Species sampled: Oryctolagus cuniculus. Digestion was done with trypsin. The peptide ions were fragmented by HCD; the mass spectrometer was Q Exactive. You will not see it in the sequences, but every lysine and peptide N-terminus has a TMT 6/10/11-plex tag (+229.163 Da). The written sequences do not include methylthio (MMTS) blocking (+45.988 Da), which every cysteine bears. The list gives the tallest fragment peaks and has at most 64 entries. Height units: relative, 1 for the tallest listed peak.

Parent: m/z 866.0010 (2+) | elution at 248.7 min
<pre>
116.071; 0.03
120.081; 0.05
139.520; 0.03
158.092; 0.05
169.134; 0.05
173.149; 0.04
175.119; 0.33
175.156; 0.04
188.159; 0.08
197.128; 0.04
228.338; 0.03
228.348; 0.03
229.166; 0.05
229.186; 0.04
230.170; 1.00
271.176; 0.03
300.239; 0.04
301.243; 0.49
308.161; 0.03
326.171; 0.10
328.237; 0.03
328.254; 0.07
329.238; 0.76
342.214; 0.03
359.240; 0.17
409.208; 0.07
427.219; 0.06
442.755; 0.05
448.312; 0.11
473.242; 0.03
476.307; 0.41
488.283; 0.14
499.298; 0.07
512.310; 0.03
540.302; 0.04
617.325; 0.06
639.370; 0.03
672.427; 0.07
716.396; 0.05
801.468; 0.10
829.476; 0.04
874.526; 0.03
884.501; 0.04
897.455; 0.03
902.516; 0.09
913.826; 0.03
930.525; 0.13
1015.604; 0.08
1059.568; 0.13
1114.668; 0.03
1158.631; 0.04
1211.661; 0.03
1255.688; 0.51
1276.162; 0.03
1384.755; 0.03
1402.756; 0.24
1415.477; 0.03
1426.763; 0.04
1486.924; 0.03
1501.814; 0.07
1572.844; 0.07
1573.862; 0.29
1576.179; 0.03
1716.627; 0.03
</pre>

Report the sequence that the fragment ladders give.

The precursor sits at m/z 866.0010 with charge 2+, so the neutral mass is 1729.987 Da.

The y ladder begins at 19.018 (water plus a proton) and is read from the C-terminus:
y1 175.119: +156.101 = R
y3 359.240: +184.121 = maybe A + L/I; order not shown
y4 488.283: +129.043 = E
y5 617.325: +129.042 = E
y6 716.396: +99.071 = V
y7 829.476: +113.080 = L/I
y8 930.525: +101.049 = T
y9 1059.568: +129.043 = E
y10 1158.631: +99.063 = V
y11 1255.688: +97.057 = P
y12 1402.756: +147.068 = F
Beyond the last y ion, up to the whole peptide (MH+): 328.24 = V with the terminal +229.16

For the b series, read from the N-terminus and start from a proton (1.007):
b1 329.238: +328.231 = V with the terminal +229.16
b2 476.307: +147.069 = F
b4 672.427: +196.120 = maybe P + V; order not shown
b5 801.468: +129.041 = E
b6 902.516: +101.048 = T
b7 1015.604: +113.088 = L/I
b8 1114.668: +99.064 = V

Together the steps give VFPVETLVEE[184.121 Da]R, with each open stretch written as its mass. L is written for L/I.

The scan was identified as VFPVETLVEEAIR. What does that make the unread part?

AI weighs 184.121, for the gap of 184.121.
Total: 1729.982 Da calculated, 1729.987 Da from the precursor.

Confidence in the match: 99%
Peak labels:
y1: 175.119
y3: 359.240
y4: 488.283
y5: 617.325
y6: 716.396
y7: 829.476
y8: 930.525
y9: 1059.568
y10: 1158.631
y11: 1255.688
y12: 1402.756
b1: 329.238
b2: 476.307
b4: 672.427
b5: 801.468
b6: 902.516
b7: 1015.604
b8: 1114.668
y1-NH3: 158.092
y2-NH3: 271.176
y3-NH3: 342.214
y12-H2O: 1384.755
b6-H2O: 884.501
a1: 301.243
a2: 448.312
a6: 874.526
internal PV-CO: 169.134
internal PV: 197.128
internal PVE-H2O: 308.161
internal PVE: 326.171
internal PVET: 427.219
internal FPVE: 473.242
internal PVETL: 540.302
internal PVETLV: 639.370
imm(F): 120.081
tag ion: 230.170